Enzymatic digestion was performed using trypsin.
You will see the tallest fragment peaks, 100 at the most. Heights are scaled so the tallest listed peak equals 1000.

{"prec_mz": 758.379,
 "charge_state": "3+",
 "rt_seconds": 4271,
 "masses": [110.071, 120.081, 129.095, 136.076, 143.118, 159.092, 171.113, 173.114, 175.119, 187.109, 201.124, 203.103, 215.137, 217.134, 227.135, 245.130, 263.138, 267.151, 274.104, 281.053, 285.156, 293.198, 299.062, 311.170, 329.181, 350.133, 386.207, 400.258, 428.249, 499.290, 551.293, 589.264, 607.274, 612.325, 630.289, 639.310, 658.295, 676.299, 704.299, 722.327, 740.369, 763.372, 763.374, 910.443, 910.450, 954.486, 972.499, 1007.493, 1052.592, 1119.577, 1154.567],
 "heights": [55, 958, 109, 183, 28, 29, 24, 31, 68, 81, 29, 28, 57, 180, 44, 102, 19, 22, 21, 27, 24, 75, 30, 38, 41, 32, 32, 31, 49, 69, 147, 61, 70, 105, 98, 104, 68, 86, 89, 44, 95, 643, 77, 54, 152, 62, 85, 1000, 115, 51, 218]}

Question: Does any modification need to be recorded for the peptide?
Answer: No reportable modification.

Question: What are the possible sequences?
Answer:
#1 LTNVALSSDAFFPFPDNVYR - secure, 99%

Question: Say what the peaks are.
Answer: 175.119 -> y(1); 551.293 -> y(4); 763.374 -> y(6); 910.443 -> y(7); 1007.493 -> y(8); 1154.567 -> y(9); 215.137 -> b(2); 329.181 -> b(3); 428.249 -> b(4); 499.290 -> b(5); 972.499 -> b(10); 1119.577 -> b(11); 311.170 -> b(3)-H2O; 954.486 -> b(10)-H2O; 400.258 -> a(4); 143.118 -> internal VA-CO; 171.113 -> internal VA; 201.124 -> internal LS; 217.134 -> internal FP-CO; 245.130 -> internal FP; 263.138 -> internal VY; 274.104 -> internal SDA; 285.156 -> internal NVA; 589.264 -> internal PDNVY; 120.081 -> imm. F; 136.076 -> imm. Y

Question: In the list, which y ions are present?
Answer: y1, y4, y6, y7, y8 and y9.

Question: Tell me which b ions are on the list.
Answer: b2, b3, b4, b5, b10 and b11.

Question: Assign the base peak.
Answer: It is y(8) at m/z 1007.493: the last 8 residues (PFPDNVYR), charge 1+.

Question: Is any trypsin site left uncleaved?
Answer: No, none.